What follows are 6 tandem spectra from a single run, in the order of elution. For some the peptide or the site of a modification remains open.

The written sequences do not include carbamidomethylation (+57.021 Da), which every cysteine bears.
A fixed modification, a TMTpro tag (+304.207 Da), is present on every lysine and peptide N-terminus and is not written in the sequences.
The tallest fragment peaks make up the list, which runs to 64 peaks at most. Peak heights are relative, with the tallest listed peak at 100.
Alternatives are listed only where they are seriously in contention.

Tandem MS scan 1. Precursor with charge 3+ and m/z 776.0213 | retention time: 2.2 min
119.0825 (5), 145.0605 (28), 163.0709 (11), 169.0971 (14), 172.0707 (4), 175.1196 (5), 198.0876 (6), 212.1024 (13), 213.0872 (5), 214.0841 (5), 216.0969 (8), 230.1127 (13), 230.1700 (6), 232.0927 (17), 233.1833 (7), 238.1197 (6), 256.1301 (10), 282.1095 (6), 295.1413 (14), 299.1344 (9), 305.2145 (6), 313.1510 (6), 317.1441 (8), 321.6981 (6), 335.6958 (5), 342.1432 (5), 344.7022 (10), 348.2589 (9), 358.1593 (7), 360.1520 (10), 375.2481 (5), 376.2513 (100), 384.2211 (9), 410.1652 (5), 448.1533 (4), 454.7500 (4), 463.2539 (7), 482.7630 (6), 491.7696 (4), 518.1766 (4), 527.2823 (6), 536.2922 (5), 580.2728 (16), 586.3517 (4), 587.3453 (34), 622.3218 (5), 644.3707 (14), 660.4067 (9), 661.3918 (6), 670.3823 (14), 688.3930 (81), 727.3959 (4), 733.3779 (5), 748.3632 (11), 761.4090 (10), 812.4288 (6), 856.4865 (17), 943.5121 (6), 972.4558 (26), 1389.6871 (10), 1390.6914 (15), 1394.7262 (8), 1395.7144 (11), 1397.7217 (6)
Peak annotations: 145.0605 is y2-H2O+, 163.0709 is y2+, 169.0971 is PA internal, 172.0707 is NG internal, 198.0876 is NT-H2O internal, 212.1024 is PN internal, 216.0969 is NT internal, 230.1127 is QT internal, 232.0927 is y3-H2O+, 238.1197 is PAS-H2O internal, 256.1301 is PAS internal, 295.1413 is PNT-H2O internal, 299.1344 is SQT-H2O internal, 305.2145 is cleaved tag, 313.1510 is PNT internal, 317.1441 is SQT internal, 348.2589 is a1+, 360.1520 is y4-H2O+, 376.2513 is b1+, 587.3453 is b3+, 670.3823 is b4-H2O+, 688.3930 is b4+, 856.4865 is b6+, 943.5121 is b7+
Proposed peptide: APNTPASGANGDGSMSQTQSGS
Conf.: probable
Alternatives: n/a
PTMs: only the fixed ones; Elemental formula: C85[13C]7H149N27[15N]2O39S; Protein: Protease 1 (P15636); Residues the ladder does not order: P2-N3, P5-A6, G8-S20, G21-S22

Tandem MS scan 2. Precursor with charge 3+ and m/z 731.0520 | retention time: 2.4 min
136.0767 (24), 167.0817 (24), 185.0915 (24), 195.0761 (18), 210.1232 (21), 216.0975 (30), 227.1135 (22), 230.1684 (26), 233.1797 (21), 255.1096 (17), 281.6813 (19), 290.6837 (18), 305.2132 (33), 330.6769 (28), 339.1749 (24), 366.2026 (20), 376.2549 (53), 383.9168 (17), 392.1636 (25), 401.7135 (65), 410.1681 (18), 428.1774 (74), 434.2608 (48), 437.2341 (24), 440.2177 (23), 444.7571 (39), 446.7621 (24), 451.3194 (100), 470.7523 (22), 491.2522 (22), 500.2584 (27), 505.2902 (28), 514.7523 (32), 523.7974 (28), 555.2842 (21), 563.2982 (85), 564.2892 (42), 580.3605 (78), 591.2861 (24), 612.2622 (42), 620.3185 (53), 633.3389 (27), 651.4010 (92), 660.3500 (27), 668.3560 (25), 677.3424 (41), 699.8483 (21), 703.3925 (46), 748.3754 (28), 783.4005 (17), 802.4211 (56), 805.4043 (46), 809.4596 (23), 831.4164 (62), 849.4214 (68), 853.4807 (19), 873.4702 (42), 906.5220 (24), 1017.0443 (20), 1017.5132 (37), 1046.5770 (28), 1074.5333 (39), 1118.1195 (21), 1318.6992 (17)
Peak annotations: -
Proposed peptide: not identified

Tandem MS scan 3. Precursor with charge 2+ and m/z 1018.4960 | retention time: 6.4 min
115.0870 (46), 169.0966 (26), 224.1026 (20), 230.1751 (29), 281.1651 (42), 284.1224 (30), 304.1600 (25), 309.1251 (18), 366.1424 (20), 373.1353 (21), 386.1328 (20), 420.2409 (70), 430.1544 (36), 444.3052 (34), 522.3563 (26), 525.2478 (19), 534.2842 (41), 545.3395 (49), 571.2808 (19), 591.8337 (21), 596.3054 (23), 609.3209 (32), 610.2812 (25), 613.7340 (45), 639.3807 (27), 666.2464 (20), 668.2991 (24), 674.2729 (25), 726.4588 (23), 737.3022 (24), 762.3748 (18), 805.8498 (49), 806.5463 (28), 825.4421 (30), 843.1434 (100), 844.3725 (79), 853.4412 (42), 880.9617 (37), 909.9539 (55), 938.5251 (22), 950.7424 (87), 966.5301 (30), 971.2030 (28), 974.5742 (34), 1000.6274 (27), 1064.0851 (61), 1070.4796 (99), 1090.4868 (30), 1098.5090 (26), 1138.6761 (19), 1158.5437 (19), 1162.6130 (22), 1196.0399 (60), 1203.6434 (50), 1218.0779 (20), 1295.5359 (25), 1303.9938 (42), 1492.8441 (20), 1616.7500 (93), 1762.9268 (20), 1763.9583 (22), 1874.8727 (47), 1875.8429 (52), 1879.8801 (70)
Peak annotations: 284.1224 is PEG internal, 304.1600 is y2+, 420.2409 is b1+, 534.2842 is b2+, 571.2808 is y5-H2O+, 668.2991 is y6-H2O+, 825.4421 is a5+, 844.3725 is y8+, 853.4412 is b5+, 938.5251 is a6+, 966.5301 is b6+, 1070.4796 is y10+, 1616.7500 is y15+
Proposed peptide: DNFTAIPEGTN(-nh3)GVEER
Conf.: unlikely
Alternatives: n/a

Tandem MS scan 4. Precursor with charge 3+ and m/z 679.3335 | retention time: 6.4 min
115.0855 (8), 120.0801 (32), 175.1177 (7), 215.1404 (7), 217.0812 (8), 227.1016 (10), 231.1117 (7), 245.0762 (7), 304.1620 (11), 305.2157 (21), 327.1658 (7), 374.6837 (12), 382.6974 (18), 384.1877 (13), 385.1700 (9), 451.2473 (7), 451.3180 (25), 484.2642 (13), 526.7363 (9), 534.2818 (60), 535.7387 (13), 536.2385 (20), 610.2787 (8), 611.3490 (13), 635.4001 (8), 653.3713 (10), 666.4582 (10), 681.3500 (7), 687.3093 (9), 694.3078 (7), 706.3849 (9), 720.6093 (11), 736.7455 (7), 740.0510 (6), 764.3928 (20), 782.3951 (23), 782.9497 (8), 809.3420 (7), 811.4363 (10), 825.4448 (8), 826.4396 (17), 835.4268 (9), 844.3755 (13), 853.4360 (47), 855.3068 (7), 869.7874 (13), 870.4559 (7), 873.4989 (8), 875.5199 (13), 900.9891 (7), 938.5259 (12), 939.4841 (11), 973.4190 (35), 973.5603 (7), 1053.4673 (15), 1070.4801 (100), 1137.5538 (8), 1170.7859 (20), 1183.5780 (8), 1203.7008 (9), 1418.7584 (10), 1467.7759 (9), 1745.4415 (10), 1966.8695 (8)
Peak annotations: 120.0801 is imm. F, 175.1177 is y1+, 227.1016 is PE internal, 304.1620 is y2+, 305.2157 is cleaved tag, 385.1700 is y7-H2O++, 526.7363 is y10-H2O++, 534.2818 is b2+, 535.7387 is y10++, 681.3500 is b3+, 764.3928 is b4-H2O+, 782.3951 is b4+, 825.4448 is a5+, 835.4268 is b5-H2O+, 844.3755 is y8+, 853.4360 is b5+, 973.4190 is y9+, 1070.4801 is y10+
Proposed peptide: DNFTAIPEGTN(-nh3)GVEER
Conf.: likely
Alternatives: n/a

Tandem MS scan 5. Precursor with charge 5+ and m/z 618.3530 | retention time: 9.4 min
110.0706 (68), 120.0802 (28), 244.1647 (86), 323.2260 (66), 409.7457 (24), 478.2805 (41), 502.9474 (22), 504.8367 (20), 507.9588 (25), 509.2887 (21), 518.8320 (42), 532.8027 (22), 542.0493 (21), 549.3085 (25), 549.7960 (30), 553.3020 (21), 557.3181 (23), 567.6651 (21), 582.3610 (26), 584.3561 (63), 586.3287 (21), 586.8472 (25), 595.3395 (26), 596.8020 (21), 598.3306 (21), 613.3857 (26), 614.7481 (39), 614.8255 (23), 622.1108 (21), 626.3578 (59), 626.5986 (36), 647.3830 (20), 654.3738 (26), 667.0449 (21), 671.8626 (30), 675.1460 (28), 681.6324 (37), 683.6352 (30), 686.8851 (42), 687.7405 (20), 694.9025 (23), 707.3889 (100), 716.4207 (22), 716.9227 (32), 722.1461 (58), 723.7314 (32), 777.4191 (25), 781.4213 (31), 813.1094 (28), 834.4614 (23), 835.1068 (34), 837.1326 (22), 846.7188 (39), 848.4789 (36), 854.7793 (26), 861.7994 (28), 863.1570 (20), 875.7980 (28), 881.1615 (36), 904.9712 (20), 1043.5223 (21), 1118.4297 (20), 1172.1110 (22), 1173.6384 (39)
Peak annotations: 110.0706 is imm. H, 120.0802 is imm. F, 518.8320 is b4++, 584.3561 is b5++, 707.3889 is b7++, 716.4207 is y10++, 716.9227 is y10++ iso1, 813.1094 is b16+++
Proposed peptide: LKGEMMDLQHGSLFLQTPK selected as M+2
Conf.: unlikely
Alternatives: n/a

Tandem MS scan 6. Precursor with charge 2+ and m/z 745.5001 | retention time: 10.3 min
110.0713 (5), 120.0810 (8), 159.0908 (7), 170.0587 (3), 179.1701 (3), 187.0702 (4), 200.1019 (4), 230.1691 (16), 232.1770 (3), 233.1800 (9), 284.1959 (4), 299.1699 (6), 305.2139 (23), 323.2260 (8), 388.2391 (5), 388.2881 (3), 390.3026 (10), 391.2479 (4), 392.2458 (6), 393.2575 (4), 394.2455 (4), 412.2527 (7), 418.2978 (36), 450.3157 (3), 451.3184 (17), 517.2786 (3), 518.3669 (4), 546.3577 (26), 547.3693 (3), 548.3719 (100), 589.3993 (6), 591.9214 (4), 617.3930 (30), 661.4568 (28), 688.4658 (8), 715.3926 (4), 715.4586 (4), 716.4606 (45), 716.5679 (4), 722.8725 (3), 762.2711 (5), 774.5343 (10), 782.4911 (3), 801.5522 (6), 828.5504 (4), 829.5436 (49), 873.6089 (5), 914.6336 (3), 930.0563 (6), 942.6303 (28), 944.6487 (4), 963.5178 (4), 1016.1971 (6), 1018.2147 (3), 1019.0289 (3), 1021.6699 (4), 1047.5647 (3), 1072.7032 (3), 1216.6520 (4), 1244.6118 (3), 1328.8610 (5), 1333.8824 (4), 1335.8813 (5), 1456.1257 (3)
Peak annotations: 200.1019 is QA internal, 284.1959 is AVL internal, 299.1699 is QAV internal, 305.2139 is cleaved tag, 390.3026 is a1+, 412.2527 is QAVL internal, 418.2978 is b1+, 451.3184 is y1+, 518.3669 is a2+, 546.3577 is b2+, 548.3719 is y2+, 589.3993 is a3+, 617.3930 is b3+, 661.4568 is y3+, 688.4658 is a4+, 716.4606 is b4+, 774.5343 is y4+, 801.5522 is a5+, 829.5436 is b5+, 873.6089 is y5+, 914.6336 is a6+, 942.6303 is b6+, 944.6487 is y6+, 1021.6699 is b7-H2O+, 1072.7032 is y7+
Proposed peptide: IQAVLLPK
Conf.: confident
Alternatives: n/a
PTMs: only the fixed ones; Elemental formula: C58[13C]14H126N12[15N]4O16; Residues the ladder does not order: none

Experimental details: Material from Homo sapiens was analysed. Recorded for this sample: run type: fraction series; material: spinal cord tissue; extract: high-pH reversed-phase peptide fraction; fraction: 43. Protein digestion was performed with trypsin. The fragmentation method was HCD, and the measurements were made on Orbitrap Astral.